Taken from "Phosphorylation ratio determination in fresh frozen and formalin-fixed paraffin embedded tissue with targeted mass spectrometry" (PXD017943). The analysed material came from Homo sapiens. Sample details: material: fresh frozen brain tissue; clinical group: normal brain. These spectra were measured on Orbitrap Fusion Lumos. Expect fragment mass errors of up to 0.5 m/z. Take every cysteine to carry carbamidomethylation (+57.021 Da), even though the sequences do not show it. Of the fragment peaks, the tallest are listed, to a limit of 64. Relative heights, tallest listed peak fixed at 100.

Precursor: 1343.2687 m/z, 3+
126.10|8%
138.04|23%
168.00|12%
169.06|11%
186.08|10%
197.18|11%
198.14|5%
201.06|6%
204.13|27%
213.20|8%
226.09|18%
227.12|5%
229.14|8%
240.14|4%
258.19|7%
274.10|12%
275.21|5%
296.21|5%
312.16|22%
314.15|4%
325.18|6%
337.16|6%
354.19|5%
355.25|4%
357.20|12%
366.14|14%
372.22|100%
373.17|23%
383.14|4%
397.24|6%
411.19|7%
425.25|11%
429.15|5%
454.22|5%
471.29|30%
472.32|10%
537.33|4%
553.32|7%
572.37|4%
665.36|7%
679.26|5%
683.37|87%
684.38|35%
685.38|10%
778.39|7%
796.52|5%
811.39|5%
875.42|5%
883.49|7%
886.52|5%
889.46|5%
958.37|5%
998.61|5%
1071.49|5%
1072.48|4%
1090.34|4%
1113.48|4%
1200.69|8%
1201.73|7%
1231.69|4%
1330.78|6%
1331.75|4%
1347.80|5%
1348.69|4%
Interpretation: unassigned